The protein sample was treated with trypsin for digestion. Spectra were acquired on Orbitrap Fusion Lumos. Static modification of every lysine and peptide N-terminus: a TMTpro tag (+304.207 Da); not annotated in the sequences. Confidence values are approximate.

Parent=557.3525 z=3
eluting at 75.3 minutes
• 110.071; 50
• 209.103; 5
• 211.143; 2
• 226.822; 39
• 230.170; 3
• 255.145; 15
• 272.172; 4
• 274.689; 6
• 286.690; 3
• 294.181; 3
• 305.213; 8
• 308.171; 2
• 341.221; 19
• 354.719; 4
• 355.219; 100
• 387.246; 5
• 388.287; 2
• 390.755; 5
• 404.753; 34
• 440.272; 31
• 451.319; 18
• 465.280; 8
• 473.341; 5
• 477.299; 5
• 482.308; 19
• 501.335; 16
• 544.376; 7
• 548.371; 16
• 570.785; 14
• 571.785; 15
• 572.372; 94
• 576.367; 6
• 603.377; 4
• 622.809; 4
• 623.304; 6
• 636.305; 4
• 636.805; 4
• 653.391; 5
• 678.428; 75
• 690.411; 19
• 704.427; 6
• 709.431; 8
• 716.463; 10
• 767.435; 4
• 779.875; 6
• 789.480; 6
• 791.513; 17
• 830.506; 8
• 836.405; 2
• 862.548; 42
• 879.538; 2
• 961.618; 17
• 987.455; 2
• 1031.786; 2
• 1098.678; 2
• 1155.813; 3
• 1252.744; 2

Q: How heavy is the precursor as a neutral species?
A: A neutral mass of 1669.036 Da follows from (m/z − 1.00728) × 3.

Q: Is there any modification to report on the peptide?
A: Nope.

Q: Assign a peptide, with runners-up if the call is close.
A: PVAHVALPVPLPR (99%)

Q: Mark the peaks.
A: 272.172 [y2]; 482.308 [y4]; 678.428 [y6]; 791.513 [y7]; 862.548 [y8]; 961.618 [y9]; 1098.678 [y10]; 501.335 [b2]; 572.372 [b3]; 709.431 [b4]; 355.219 [b4++]; 404.753 [b5++]; 879.538 [b6]; 440.272 [b6++]; 255.145 [y2-NH3]; 465.280 [y4-NH3]; 473.341 [a2]; 544.376 [a3]; 209.103 [internal-AH]; 211.143 [internal-LP]; 294.181 [internal-PVP]; 308.171 [internal-VAH]; 110.071 [imm H]; 305.213 [cleaved tag]

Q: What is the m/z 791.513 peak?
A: m/z 791.513 = y7; the last 7 residues (LPVPLPR), charge 1+.

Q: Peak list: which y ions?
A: y2, y4, y6, y7, y8, y9 and y10.

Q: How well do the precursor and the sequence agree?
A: Against the calculated m/z of 557.3527, the error is -0.4 ppm.

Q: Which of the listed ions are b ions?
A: b2, b3, b4, b5 and b6.